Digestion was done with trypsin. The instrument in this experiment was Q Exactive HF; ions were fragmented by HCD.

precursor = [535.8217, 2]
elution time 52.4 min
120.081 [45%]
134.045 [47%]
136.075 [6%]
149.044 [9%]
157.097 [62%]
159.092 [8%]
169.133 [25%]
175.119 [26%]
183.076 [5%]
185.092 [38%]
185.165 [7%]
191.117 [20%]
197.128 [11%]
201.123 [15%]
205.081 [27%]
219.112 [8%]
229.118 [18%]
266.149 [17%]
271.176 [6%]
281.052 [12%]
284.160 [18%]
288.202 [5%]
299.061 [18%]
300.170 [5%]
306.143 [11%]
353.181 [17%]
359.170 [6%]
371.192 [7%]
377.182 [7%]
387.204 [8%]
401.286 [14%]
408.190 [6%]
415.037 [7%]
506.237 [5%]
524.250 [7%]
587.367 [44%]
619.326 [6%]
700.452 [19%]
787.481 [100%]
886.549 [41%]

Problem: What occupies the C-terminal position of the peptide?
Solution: R, that is, arginine.

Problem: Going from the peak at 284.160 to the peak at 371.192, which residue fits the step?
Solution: Observed 87.032, residue mass 87.032, matched to serine (S).

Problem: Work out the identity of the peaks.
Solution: 175.119 is y1 +R | 288.202 is y2 +L | 401.286 is y3 +L | 587.367 is y4 +W | 700.452 is y5 +I | 787.481 is y6 +S | 886.549 is y7 +V | 185.092 is b2 +SP | 284.160 is b3 +V | 371.192 is b4 +S | 271.176 is y2-17 | 266.149 is b3-18 | 353.181 is b4-18 | 157.097 is a2 | 169.133 is internal PV-28 | 197.128 is internal PV | 201.123 is internal SI | 300.170 is internal IW | 387.204 is internal SIW | 159.092 is imm W

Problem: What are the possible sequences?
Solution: SPVSIWLLR
Chance of being right: 99%

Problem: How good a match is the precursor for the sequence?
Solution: Referenced to the computed m/z of 535.8215, the error is +0.4 ppm.

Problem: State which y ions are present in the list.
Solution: y1, y2, y3, y4, y5, y6 and y7.